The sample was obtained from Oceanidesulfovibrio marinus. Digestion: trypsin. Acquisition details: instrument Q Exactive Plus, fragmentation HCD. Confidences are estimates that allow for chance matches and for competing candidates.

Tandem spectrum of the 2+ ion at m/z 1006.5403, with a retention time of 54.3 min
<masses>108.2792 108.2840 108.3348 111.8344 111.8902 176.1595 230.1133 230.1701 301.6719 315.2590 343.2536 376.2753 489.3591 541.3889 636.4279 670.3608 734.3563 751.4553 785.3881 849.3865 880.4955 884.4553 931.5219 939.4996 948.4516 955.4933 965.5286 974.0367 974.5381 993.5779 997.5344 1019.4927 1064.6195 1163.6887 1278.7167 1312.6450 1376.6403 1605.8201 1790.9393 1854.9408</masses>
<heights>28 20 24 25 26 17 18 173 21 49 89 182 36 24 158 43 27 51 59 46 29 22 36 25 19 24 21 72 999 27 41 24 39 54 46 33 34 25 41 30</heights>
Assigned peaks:
y1	376.2753
y2	489.3591
y3	636.4279
y4	751.4553
y5	880.4955
y6	993.5779
y7	1064.6195
y8	1163.6887
y9	1278.7167
b1	343.2536
b4	734.3563
b5	849.3865
b6	948.4516
b7	1019.4927
b10	1376.6403
y12-CH4SO	1605.8201
b4-CH4SO	670.3608
b5-CH4SO	785.3881
b6-CH4SO	884.4553
b7-CH4SO	955.4933
b10-CH4SO	1312.6450
a1	315.2590
prec-CH4SO 2+	974.5381
prec-H2O 2+	997.5344
tag ion	230.1701
Proposed peptide: [TMT6plex]-LM[Oxidation]EDDVALEDFLK[TMT6plex] (secure, 99%)
Modifications: a TMT 6/10/11-plex tag on the N-terminus, oxidation on M2 and a TMT 6/10/11-plex tag on K13 | Formula: C84[13C]8H148N16[15N]2O29S | Theoretical neutral mass: 2011.0589 Da | Matched intensity: 84% | Bonds covered: 10 of 12 | Protein: OmpA-like domain-containing protein (DQK91_12675, A0A6P1ZG84) | Species: Oceanidesulfovibrio marinus | Order not fixed by the main ion series: M2-D4